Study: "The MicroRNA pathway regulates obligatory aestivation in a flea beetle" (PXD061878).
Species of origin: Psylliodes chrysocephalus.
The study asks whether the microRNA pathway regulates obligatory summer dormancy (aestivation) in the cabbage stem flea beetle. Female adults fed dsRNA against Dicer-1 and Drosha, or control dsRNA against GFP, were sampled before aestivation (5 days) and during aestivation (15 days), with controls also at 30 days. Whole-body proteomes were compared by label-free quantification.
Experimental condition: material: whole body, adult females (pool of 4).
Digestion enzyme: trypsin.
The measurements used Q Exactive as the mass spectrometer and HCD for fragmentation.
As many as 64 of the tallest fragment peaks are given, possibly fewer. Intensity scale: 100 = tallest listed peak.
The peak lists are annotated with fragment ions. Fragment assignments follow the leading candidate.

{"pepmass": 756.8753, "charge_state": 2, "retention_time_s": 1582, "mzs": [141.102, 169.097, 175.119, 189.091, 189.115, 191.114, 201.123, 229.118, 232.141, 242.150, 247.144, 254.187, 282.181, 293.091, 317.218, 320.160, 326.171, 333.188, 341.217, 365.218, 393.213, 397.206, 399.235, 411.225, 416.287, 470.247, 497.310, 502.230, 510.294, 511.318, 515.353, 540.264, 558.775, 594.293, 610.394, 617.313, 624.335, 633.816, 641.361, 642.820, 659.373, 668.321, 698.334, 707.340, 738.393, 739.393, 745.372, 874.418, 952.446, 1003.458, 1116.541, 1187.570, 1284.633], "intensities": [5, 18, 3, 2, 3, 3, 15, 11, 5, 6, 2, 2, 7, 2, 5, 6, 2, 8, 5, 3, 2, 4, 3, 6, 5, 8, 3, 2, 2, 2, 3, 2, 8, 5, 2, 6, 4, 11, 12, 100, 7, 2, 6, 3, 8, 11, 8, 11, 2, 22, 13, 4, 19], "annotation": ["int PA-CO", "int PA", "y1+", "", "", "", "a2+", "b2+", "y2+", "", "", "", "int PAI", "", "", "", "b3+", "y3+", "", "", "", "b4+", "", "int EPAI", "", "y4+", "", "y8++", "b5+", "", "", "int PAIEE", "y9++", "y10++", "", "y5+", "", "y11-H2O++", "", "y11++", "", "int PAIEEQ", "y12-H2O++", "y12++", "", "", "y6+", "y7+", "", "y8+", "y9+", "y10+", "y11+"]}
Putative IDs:
  VEPAIEEQFHTGR	very strong, 99%
PTMs: none
Theoretical neutral mass: 1511.7369 Da
Error: -0.5 ppm
Intensity explained: 76%
Bonds covered: 12 of 12
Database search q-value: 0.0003
Protein: 40S ribosomal protein S8 (PSYICH_LOCUS3576, A0A9P0GAX2)
Order not fixed by the main ion series: none